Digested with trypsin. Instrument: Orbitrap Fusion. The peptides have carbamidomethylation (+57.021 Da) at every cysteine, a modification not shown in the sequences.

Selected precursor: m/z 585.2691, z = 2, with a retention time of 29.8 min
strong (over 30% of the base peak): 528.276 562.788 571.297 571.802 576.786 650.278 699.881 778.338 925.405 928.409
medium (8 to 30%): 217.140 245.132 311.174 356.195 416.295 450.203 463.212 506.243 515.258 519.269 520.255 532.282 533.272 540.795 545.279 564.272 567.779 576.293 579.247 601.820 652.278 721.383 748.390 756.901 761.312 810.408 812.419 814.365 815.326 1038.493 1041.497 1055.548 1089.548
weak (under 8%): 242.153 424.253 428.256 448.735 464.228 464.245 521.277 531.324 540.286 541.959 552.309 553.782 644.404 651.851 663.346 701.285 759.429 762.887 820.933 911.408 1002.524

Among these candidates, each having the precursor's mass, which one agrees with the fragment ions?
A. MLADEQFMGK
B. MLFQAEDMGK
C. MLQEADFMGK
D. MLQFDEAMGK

B, which is MLFQAEDMGK.

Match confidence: near certain, 99%
Fragment assignments:
- y4, 450.203
- y5, 579.247
- y6, 650.278
- y7, 778.338
- y8, 925.405
- y8++, 463.212
- y9, 1038.493
- b2, 245.132
- b4, 520.255
- y7-NH3, 761.312
- a2, 217.140
Likely co-fragmented peptide: IQNPVISNEDLDKIR, charge 3, m/z 585.32; its peaks: b3 356.195, y3 416.295, y4 531.324, y8 1002.524, y9 1089.548